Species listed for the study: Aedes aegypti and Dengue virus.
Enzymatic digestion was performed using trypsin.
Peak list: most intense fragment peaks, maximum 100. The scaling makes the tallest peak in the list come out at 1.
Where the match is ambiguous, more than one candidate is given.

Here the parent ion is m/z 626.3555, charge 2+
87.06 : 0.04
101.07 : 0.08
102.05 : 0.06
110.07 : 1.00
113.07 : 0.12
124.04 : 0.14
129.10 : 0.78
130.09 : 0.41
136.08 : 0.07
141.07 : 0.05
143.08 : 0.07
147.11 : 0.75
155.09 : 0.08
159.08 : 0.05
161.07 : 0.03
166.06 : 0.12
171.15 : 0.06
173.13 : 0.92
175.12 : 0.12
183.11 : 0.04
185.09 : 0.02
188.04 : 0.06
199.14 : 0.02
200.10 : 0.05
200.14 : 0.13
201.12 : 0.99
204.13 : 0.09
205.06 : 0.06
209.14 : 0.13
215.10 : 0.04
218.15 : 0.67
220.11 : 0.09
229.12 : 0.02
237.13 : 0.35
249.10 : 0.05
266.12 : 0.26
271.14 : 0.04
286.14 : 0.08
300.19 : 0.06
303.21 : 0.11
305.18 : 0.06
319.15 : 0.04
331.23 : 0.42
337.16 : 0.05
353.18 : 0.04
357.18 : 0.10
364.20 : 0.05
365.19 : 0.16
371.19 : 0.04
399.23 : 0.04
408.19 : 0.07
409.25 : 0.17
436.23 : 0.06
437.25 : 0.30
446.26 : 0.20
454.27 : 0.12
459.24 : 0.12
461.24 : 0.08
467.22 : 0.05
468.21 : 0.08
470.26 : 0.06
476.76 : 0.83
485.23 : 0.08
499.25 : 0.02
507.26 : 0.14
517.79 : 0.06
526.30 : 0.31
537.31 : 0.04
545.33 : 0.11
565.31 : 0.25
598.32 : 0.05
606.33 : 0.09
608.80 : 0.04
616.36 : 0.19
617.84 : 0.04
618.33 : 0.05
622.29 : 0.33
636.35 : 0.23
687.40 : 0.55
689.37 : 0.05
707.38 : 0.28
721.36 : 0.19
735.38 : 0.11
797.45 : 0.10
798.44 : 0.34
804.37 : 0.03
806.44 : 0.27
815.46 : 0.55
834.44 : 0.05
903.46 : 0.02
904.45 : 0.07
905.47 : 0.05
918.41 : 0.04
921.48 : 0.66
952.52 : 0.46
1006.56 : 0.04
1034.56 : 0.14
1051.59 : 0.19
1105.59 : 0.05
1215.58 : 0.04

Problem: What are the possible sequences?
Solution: TVVHQAAVDIAK [0.99]

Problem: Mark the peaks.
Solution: {"y1": 147.11, "y2": 218.15, "y3": 331.23, "y4": 446.26, "y5": 545.33, "y6": 616.36, "y7": 687.40, "y8": 815.46, "y9": 952.52, "y9^2": 476.76, "y10": 1051.59, "y10^2": 526.30, "b2": 201.12, "b3": 300.19, "b4": 437.25, "b5": 565.31, "b6": 636.35, "b7": 707.38, "b9": 921.48, "b9^2": 461.24, "b10": 1034.56, "b10^2": 517.79, "b11": 1105.59, "y1-H2O": 129.10, "y1-NH3": 130.09, "y2-H2O": 200.14, "y8-H2O": 797.45, "y8-NH3": 798.44, "y8-H2O^2": 399.23, "b2-H2O": 183.11, "b6-H2O": 618.33, "b7-H2O": 689.37, "b9-H2O": 903.46, "b9-NH3": 904.45, "a2": 173.13, "a4": 409.25, "a5": 537.31, "a10": 1006.56, "parent-NH3^2": 617.84, "internal AA": 143.08, "internal VV-CO": 171.15, "internal VV": 199.14, "internal QA": 200.10, "internal VH-CO": 209.14, "internal VD": 215.10, "internal DI": 229.12, "internal VH": 237.13, "internal HQ": 266.12, "internal QAA": 271.14, "internal AVD": 286.14, "internal HQA": 337.16, "internal AAVD": 357.18, "internal VHQ": 365.19, "internal VHQA": 436.23, "imm Q": 101.07, "imm H": 110.07}